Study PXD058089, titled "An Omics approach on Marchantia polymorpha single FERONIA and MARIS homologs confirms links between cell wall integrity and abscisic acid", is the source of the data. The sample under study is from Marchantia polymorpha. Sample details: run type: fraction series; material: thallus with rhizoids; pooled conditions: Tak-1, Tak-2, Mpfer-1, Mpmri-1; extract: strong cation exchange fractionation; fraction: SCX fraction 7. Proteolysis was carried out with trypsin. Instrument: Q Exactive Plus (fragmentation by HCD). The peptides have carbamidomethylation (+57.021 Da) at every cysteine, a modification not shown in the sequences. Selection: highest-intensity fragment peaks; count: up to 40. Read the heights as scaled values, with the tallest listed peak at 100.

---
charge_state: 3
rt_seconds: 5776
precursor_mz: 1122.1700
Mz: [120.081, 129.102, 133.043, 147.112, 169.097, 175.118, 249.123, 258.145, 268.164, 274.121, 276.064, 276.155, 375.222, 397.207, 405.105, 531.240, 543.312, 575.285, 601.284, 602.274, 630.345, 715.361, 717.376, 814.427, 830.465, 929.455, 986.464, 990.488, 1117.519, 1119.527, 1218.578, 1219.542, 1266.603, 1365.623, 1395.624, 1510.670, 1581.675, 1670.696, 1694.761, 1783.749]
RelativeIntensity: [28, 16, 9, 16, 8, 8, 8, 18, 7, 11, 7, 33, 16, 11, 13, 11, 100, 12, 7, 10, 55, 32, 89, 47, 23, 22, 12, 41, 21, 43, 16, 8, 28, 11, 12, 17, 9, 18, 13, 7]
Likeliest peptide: KSEADALVDGMTFSELCDEFECISSPAVEK
Reliability: 99%
Lower-ranked matches: nothing close
Modifications: only the fixed ones; Elemental formula: C142H222N34O54S3; Monoisotopic mass: 3363.4833 Da; Precursor error: +1.5 ppm; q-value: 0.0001; Taxon: Marchantia polymorpha
What each peak is: 120.08 -> imm(F), 129.10 -> y1-H2O, 133.04 -> imm(C(cam)), 147.11 -> y1, 169.10 -> PA internal, 249.12 -> TF internal, 258.15 -> y2-H2O, 268.16 -> PAV internal, 274.12 -> LC internal, 276.06 -> CD internal, 276.16 -> y2, 375.22 -> y3, 397.21 -> PAVE internal, 405.11 -> CDE internal, 531.24 -> b5, 543.31 -> y5, 602.27 -> b6, 630.35 -> y6, 715.36 -> b7, 717.38 -> y7, 814.43 -> b8, 830.47 -> y8, 929.46 -> b9, 986.46 -> b10, 990.49 -> y9, 1117.52 -> b11, 1119.53 -> y10, 1266.60 -> y11, 1365.62 -> b13, 1510.67 -> y13, 1670.70 -> y14